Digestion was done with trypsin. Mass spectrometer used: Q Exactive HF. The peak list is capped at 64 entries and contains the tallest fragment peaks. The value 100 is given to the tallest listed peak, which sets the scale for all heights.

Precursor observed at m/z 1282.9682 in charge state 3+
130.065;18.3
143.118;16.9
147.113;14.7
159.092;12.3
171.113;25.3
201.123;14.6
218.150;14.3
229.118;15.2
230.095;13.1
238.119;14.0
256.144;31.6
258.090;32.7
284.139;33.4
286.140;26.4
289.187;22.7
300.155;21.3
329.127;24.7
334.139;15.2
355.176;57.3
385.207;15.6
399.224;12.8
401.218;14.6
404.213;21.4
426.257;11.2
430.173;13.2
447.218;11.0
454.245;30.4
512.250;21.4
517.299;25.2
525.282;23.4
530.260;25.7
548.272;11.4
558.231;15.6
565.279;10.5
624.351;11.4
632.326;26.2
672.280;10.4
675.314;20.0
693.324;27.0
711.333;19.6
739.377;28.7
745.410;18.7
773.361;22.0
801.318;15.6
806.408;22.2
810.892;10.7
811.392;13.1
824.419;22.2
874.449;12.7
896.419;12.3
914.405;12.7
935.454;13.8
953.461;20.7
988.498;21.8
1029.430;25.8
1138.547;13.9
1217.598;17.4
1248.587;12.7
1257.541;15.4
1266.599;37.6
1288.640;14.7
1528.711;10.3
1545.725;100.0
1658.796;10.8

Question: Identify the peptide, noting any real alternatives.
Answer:
1. EFGLTYLEGQQPWAVAVDIALPC(cam)ATQNELDLDAAK: 0.99

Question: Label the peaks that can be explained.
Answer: internal GL-CO 143.12, y1 147.11, imm. W 159.09, internal GL 171.11, y2-NH3 201.12, y2 218.15, internal DI 229.12, internal PC(cam)-CO 230.10, internal PW-CO 256.14, internal PC(cam) 258.09, internal PW 284.14, internal AVD 286.14, y3 289.19, internal LEG 300.16, internal PC(cam)A 329.13, b3 334.14, internal PWA 355.18, internal VAVD 385.21, internal AVDI 399.22, y4 404.21, internal PC(cam)AT 430.17, b4 447.22, internal PWAV 454.25, y5 517.30, internal PWAVA 525.28, b5-H2O 530.26, b5 548.27, internal PC(cam)ATQ 558.23, internal PWAVAV 624.35, y6 632.33, internal PC(cam)ATQN 672.28, b6-H2O 693.32, b6 711.33, y7 745.41, y14++ 773.36, b7-H2O 806.41, b7 824.42, y8 874.45, b8-H2O 935.45, b8 953.46, y9 988.50, b10 1138.55, y11 1217.60, b11-H2O 1248.59, b11 1266.60, y12 1288.64, y14-NH3 1528.71, y14 1545.73, y15 1658.80